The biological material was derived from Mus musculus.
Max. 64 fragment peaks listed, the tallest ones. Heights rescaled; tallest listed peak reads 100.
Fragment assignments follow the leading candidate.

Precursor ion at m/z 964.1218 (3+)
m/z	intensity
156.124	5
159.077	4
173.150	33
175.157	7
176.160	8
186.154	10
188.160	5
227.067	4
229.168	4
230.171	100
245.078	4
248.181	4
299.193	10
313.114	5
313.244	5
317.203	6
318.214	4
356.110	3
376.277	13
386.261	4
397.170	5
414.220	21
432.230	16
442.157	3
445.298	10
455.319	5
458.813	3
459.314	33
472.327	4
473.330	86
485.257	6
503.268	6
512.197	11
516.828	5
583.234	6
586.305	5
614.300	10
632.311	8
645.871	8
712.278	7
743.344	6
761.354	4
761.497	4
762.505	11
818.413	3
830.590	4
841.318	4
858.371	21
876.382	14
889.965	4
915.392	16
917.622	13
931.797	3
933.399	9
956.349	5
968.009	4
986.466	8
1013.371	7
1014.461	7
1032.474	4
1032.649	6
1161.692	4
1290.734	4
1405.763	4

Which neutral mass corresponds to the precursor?
In daltons, 2889.344, from (m/z − 1.00728) × 3.

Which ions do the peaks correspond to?
376.277  y1
473.330  y2
830.590  y3
917.622  y4
459.314  y4 2+
1032.649  y5
516.828  y5 2+
1161.692  y6
1290.734  y7
645.871  y7 2+
1405.763  y8
889.965  y12 2+
968.009  y14 2+
397.170  b1
512.197  b2
583.234  b3
712.278  b4
841.318  b5
956.349  b6
1013.371  b7
455.319  y2-H2O
414.220  b2-H3PO4
485.257  b3-H3PO4
614.300  b4-H3PO4
743.344  b5-H3PO4
858.371  b6-H3PO4
915.392  b7-H3PO4
1014.461  b8-H3PO4
159.077  int(TG)
227.067  int(ED-H2O)
245.078  int(ED)
445.298  int(SK[+229.1629])
230.171  whole tag

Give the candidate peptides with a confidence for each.
[+229.1629]-S[+79.9663]DAEEDGVTGSQDEEDSK[+229.1629]PK[+229.1629]
Confidence: confident